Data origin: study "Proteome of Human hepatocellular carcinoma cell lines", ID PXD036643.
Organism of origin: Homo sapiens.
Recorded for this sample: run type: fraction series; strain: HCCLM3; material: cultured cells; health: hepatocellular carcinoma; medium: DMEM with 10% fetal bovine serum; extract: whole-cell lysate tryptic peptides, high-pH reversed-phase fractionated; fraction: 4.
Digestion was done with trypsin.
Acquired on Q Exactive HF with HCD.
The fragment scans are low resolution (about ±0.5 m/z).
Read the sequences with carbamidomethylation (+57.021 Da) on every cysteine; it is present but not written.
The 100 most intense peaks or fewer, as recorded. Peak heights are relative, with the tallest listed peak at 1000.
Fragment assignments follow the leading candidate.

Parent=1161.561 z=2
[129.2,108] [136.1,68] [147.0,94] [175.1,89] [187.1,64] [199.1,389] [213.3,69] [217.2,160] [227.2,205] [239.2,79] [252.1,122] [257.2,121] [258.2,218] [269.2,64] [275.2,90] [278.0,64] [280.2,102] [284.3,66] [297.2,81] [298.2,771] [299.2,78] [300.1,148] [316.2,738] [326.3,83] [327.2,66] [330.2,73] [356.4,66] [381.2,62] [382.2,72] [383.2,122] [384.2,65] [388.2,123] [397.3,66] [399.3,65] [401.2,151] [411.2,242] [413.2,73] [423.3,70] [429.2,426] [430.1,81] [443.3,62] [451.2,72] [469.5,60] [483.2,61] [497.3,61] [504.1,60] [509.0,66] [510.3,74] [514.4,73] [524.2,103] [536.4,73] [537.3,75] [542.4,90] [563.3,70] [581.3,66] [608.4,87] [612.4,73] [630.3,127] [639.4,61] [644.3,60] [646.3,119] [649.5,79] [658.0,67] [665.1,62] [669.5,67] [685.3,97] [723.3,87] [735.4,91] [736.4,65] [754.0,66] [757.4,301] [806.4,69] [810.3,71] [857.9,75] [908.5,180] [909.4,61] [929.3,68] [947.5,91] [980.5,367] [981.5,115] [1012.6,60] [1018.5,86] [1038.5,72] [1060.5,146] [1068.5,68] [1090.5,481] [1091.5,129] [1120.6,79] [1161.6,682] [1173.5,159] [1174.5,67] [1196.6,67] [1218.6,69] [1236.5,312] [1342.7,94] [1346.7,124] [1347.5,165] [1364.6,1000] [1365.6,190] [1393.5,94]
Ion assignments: nothing assigned
Possible sequences: unidentified
Observed mass: 2321.107 Da